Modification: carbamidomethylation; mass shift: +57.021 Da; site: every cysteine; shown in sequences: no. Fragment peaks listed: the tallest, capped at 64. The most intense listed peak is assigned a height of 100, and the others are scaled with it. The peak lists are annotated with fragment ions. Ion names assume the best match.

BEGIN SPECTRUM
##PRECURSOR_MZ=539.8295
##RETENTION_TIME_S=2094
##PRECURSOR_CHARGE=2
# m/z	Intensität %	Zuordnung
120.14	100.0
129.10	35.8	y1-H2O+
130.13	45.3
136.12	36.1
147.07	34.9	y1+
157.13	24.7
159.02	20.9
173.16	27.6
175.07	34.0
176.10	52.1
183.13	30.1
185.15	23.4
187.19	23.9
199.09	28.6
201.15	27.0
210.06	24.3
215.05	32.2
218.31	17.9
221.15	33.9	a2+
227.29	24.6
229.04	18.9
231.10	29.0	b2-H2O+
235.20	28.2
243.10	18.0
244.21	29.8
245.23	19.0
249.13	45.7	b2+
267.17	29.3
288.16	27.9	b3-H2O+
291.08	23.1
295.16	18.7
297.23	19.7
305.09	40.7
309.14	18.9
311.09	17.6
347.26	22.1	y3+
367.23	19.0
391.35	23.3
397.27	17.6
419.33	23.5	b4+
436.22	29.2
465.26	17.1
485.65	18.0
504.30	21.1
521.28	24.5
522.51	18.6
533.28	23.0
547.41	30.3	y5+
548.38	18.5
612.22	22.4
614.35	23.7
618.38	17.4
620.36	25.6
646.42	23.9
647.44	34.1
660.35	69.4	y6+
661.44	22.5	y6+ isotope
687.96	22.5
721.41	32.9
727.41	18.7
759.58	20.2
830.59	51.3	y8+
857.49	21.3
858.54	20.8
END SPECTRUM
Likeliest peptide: FTGLITVTVK
ID confidence: almost certain, 99%
Modified residues: none; Chemical formula: C51H87N11O14; Calculated mass: 1077.6434 Da; Backbone bonds with an ion: 5 of 9; Measured neutral mass: 1077.644 Da

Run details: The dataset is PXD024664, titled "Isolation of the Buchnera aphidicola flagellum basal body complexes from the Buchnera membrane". Sample origin: Buchnera aphidicola str. APS (Acyrthosiphon pisum). Sample details: strain: APS (symbiont of Acyrthosiphon pisum); material: Buchnera cells isolated from pea aphids; host: Acyrthosiphon pisum line LSR1, 4th instar. Protease: trypsin. The instrument in this experiment was Orbitrap Fusion. MS2 resolution: low (0.5 m/z tolerance).